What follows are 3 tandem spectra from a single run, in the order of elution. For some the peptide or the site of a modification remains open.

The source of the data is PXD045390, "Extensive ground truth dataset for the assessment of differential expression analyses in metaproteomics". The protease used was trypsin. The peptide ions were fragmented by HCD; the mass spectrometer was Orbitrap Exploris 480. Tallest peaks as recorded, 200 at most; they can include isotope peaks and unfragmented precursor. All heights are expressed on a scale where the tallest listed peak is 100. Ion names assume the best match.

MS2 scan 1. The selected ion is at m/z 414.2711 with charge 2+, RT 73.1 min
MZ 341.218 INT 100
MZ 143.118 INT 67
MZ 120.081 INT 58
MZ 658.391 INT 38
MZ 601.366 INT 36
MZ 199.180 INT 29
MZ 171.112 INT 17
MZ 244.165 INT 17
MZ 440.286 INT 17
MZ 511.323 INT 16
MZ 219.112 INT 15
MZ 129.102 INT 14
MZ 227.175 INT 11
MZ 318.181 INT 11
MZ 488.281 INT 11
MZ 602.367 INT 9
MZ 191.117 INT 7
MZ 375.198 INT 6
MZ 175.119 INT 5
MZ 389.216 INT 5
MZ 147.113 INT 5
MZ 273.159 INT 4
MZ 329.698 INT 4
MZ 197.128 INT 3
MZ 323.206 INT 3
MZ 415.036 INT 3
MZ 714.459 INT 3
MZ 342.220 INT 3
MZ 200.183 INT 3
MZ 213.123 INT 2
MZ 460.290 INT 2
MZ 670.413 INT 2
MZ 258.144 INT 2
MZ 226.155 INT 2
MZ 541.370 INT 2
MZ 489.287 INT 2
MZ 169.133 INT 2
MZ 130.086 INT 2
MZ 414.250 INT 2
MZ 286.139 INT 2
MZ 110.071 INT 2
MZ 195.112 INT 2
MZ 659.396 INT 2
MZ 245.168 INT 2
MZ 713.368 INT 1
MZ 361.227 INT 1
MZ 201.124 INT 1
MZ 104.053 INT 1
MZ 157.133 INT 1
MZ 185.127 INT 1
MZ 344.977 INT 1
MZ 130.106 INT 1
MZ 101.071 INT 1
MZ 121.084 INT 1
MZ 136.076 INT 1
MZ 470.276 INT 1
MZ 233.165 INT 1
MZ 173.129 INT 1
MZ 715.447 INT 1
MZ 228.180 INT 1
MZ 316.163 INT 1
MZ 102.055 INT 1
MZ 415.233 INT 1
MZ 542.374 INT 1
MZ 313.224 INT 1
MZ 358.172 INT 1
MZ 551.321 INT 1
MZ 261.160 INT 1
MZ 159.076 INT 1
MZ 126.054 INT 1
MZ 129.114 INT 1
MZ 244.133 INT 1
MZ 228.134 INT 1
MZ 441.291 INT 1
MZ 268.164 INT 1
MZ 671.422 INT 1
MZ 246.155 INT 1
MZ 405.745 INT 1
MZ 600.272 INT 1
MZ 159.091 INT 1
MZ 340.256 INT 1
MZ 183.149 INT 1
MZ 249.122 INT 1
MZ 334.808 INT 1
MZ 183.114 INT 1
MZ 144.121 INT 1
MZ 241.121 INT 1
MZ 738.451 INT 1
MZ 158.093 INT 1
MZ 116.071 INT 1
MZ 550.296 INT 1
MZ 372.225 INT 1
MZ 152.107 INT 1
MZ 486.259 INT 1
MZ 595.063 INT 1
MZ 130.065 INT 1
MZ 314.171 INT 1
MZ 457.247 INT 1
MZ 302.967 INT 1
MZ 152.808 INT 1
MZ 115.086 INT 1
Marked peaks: none made
Call: not identified
Neutral mass: 826.528 Da
Some peaks fit a peptide that may have been co-isolated: GLFAVPPK (2+), giving 147.11 is y1, 171.11 is b2, 244.17 is y2, 318.18 is b3, 341.22 is y3, 389.22 is b4, 440.29 is y4, 511.32 is y5, 658.39 is y6

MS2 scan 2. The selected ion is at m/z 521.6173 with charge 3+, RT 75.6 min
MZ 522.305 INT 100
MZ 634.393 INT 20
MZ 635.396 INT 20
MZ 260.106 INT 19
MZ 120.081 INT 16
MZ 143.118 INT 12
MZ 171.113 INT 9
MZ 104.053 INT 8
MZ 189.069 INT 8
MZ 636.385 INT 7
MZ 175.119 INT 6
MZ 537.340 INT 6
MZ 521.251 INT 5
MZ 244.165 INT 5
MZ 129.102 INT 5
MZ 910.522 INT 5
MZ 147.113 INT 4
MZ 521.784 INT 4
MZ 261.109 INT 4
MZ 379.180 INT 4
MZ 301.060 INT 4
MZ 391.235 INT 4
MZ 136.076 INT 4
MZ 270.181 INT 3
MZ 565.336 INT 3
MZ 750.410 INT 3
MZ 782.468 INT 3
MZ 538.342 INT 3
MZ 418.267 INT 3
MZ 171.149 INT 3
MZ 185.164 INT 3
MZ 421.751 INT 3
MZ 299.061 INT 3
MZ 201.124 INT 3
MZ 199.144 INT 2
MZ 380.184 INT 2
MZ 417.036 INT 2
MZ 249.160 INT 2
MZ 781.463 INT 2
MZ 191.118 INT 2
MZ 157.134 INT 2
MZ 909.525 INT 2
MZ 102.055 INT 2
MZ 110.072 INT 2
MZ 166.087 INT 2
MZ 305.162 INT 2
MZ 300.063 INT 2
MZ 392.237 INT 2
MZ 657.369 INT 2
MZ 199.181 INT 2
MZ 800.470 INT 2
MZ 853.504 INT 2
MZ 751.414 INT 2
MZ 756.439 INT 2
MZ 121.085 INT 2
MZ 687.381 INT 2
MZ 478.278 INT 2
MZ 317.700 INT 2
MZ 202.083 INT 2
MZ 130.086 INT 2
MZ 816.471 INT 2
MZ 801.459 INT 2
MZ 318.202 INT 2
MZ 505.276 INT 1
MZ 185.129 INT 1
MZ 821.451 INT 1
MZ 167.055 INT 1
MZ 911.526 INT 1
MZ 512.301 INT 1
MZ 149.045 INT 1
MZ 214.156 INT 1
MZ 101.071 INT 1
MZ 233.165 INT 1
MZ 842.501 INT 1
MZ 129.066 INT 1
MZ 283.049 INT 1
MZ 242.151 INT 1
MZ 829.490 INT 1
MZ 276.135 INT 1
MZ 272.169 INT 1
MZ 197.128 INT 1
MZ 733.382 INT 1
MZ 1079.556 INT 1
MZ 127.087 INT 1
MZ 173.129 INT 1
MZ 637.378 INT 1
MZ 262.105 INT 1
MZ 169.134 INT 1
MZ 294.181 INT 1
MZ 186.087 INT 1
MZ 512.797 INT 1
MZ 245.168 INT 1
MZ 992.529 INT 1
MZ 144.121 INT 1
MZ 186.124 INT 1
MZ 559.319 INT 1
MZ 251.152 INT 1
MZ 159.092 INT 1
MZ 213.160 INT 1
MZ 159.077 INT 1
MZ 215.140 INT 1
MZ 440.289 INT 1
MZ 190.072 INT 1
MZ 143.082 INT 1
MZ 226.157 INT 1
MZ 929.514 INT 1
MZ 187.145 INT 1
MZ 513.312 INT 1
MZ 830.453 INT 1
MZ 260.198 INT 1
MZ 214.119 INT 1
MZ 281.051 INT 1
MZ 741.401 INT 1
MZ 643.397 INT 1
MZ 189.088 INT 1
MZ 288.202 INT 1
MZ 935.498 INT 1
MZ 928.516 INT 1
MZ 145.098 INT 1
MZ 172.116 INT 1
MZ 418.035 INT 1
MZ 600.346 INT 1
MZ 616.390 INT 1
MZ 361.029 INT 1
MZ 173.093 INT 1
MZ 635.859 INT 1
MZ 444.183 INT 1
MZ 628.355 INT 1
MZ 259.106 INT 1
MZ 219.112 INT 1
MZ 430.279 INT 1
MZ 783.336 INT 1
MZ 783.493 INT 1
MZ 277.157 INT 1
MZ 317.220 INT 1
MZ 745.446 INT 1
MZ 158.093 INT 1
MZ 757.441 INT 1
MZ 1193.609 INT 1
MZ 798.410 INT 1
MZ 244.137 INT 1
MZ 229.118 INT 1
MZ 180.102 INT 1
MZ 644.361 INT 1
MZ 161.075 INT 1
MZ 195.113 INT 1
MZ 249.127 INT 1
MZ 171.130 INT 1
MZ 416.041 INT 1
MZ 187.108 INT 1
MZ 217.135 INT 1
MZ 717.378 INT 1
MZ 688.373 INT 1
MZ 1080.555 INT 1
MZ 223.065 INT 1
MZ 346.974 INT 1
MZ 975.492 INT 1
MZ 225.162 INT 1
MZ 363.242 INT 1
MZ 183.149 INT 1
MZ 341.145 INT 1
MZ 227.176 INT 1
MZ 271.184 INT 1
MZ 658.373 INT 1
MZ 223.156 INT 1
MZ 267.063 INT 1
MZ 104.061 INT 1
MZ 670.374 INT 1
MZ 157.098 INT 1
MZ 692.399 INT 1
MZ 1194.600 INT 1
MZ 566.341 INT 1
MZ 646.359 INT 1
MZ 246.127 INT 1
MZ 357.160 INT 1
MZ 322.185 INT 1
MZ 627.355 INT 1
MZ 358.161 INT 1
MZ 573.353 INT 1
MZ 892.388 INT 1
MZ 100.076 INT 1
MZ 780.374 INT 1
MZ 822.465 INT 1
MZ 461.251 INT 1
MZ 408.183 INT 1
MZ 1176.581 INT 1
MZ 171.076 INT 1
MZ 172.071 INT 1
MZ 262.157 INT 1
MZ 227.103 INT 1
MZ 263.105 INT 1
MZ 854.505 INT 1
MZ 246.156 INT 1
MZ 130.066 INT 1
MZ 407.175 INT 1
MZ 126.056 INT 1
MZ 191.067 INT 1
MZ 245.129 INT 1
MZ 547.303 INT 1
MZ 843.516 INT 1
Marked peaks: 120.08 is immonium F, 121.09 is immonium F iso1, 129.10 is y1-H2O, 130.09 is y1-NH3, 143.12 is a2, 144.12 is a2 iso1, 147.11 is y1, 171.11 is b2, 201.12 is y4-NH3 2+, 259.11 is int(NSG), 260.20 is y2, 270.18 is b3, 271.18 is b3 iso1, 317.22 is y3, 418.27 is y4, 565.34 is y5, 566.34 is y5 iso1, 627.36 is b7, 628.36 is b7 iso1, 733.38 is y7-NH3, 741.40 is b8, 750.41 is y7, 751.41 is y7 iso1, 821.45 is y8, 935.50 is y9, 975.49 is y10-NH3, 992.53 is y10, 1079.56 is y11, 1080.56 is y11 iso1, 1176.58 is y12-NH3, 1193.61 is y12
Call: AVVVNSGNANAFTGLK via the M+1 peak
Posterior probability: 90%
Explained intensity: 17% | Neutral mass: 1561.830 Da (M+1 peak) | Residues whose order the peaks leave open: A1-V2, N10-A11
Looks chimeric with: MGAFPPPVPK (2+), giving 189.07 is b2, 244.17 is y2, 260.11 is b3, 407.18 is b4, 440.29 is y4, 537.34 is y5, 634.39 is y6, 781.46 is y7, 909.53 is y9

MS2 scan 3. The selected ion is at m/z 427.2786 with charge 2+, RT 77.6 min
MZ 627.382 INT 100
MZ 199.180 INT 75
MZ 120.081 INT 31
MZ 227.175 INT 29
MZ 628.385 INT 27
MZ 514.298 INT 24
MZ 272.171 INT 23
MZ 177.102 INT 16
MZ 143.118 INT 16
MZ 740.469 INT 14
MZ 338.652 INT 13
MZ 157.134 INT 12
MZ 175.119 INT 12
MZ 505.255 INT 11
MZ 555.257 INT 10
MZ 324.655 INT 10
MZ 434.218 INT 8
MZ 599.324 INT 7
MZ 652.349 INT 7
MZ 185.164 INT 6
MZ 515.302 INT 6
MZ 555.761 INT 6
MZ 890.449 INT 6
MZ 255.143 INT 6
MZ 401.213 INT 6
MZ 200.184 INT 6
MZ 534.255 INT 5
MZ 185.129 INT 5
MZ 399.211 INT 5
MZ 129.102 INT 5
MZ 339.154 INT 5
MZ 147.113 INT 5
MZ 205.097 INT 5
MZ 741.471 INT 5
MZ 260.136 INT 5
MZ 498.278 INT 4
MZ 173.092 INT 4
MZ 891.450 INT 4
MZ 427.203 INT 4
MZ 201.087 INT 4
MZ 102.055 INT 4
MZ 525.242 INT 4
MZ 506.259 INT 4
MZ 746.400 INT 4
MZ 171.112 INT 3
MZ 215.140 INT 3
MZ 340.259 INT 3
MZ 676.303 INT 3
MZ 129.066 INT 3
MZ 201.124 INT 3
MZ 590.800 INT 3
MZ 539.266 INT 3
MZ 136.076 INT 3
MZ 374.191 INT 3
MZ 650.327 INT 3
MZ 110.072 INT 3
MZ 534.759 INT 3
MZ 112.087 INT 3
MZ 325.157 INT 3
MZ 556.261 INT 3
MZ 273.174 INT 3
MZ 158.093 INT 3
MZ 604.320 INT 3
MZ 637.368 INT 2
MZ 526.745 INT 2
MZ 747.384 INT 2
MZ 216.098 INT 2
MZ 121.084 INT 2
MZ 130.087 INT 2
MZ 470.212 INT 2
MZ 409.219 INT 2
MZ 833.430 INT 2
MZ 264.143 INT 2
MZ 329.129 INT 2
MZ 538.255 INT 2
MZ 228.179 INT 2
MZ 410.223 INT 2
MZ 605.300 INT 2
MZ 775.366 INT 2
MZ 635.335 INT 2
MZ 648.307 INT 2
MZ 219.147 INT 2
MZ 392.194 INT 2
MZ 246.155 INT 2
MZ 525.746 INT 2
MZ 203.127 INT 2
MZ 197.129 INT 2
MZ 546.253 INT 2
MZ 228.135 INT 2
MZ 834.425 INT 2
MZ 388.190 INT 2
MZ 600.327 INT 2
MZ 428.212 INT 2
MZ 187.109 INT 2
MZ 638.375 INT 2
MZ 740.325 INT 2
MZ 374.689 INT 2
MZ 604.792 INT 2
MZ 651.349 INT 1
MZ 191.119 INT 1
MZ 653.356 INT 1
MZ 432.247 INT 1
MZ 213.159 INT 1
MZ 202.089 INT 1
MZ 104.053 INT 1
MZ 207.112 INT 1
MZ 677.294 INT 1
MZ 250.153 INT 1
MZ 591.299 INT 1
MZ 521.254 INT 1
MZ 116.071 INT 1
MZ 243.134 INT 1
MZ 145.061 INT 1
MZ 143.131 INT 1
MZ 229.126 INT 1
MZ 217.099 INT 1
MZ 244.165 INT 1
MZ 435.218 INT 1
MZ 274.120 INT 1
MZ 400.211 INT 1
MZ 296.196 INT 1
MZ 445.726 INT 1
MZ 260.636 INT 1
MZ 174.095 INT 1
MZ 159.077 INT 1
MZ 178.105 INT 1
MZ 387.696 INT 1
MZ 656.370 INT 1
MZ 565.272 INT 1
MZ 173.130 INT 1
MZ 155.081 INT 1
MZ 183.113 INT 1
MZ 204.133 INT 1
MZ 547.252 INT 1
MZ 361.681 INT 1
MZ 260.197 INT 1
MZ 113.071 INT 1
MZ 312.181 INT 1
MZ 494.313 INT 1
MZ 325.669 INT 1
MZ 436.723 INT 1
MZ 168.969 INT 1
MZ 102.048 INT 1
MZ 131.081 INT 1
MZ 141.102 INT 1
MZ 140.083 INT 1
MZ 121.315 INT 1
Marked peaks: 102.06 is immonium E, 112.09 is immonium R-NH3, 158.09 is y1-NH3, 175.12 is y1, 199.18 is a2, 200.18 is a2 iso1, 215.14 is int(LE-CO), 227.18 is b2, 228.18 is b2 iso1, 243.13 is int(LE), 255.14 is y2-NH3, 272.17 is y2, 273.17 is y2 iso1, 340.26 is b3, 401.21 is y3, 514.30 is y4, 515.30 is y4 iso1, 627.38 is y5, 628.39 is y5 iso1, 740.47 is y6, 741.47 is y6 iso1
Call: IILLEPR
Posterior probability: 90%
Error: -0.8 ppm | Explained intensity: 47% | Neutral mass: 852.543 Da | Residues whose order the peaks leave open: none